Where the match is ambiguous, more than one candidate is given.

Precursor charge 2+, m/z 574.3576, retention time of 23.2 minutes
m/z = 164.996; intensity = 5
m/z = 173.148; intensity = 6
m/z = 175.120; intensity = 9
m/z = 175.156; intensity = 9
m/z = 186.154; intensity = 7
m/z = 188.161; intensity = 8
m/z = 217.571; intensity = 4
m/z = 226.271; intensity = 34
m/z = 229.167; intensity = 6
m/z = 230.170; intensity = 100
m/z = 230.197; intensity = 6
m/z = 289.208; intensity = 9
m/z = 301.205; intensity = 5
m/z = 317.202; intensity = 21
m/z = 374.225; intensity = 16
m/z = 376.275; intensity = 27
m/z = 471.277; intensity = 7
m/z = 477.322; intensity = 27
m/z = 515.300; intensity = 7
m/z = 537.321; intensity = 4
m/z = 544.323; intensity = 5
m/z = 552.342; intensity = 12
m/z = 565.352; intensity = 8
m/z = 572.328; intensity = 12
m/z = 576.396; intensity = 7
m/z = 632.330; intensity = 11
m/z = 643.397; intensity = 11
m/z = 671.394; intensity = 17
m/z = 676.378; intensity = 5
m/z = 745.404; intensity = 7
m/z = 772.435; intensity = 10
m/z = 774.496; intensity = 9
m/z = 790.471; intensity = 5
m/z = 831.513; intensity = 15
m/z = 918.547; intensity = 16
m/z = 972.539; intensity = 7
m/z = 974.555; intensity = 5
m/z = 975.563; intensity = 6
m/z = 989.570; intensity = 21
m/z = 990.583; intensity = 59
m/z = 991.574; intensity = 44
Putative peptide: (tmt)-SGPTVTK(tmt) [firm, 99%]
Modified residues: a TMT 6/10/11-plex tag on the N-terminus and a TMT 6/10/11-plex tag on K7 | Elemental formula: C45[13C]8H92N10[15N]2O15 | Monoisotopic mass: 1146.7014 Da | Cleavages seen: 6 of 6 | Source protein: Probable ATP-dependent RNA helicase DDX46 (DDX46, Q7L014) | Position in protein: 257-263 | Measured neutral mass: 1146.701 Da | Residues the ladder does not order: none
Peak labels:
  230.17 whole tag
  477.32 y2
  376.28 y1
  317.20 b1
  671.39 b5
  374.23 b2
  831.51 y6
  572.33 b4
  643.40 a5
  772.44 b6
  289.21 a1
  774.50 y5
  565.35 precursor-H2O 2+
  471.28 b3
  576.40 y3

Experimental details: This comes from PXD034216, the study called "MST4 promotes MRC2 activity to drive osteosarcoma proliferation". The sample comes from Homo sapiens. Sample details: strain: SaOS-2; material: osteosarcoma cells; tmt mix: MST4 overexpression and empty vector control, three replicates each. Digested with trypsin. These are HCD spectra acquired on Orbitrap Fusion.